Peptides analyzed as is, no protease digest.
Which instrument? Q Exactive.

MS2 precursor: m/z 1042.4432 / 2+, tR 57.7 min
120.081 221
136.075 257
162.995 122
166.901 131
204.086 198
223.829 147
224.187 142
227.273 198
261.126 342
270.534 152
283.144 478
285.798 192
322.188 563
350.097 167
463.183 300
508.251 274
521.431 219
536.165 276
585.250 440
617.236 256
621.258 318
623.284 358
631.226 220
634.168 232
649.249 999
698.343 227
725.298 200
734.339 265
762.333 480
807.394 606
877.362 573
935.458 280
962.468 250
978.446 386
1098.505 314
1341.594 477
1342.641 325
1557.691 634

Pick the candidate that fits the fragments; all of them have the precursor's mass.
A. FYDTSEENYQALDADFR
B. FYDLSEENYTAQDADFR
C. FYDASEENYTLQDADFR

A, peptide FYDTSEENYQALDADFR. Matching the b and y ions to the spectrum gives 8 for A, 3 for B and 3 for C.

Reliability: very strong, 99%
Ion assignments: 1557.691 y13+, 807.394 y7+, 322.188 y2+, 283.144 a2+, 1341.594 y11+, 623.284 y5+, 1098.505 y9+, 935.458 y8+, 508.251 y4+, 136.075 imm. Y, 120.081 imm. F